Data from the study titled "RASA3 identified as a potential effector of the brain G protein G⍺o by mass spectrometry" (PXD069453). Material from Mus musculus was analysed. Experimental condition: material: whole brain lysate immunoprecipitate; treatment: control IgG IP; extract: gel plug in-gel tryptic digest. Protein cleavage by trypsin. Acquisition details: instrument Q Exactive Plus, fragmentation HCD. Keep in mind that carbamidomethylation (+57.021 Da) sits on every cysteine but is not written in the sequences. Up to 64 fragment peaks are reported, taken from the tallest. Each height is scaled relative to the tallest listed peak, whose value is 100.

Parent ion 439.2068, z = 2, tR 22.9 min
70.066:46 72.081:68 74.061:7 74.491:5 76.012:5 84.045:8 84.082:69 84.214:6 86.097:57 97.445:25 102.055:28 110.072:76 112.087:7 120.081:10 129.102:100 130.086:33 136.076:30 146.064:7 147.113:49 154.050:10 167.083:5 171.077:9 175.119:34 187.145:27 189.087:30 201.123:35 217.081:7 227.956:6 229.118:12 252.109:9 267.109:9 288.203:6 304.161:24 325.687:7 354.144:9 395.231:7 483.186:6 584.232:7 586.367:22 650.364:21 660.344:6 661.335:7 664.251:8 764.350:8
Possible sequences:
1) SEHETFK 0.95
Elemental formula: C38H56N10O14 | Precursor mass error: +1.5 ppm | Matched intensity: 47% | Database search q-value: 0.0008 | Taxon: Mus musculus | Precursor neutral mass: 876.399 Da
Annotated peaks:
- 147.113: y1
- 395.231: y3
- 661.335: y5
- 217.081: b2
- 354.144: b3
- 483.186: b4
- 584.232: b5
- 129.102: y1-H2O
- 130.086: y1-NH3
- 189.087: a2
- 74.061: imm. T
- 84.045: imm. E-H2O
- 84.082: imm. K-NH3
- 102.055: imm. E
- 110.072: imm. H
- 120.081: imm. F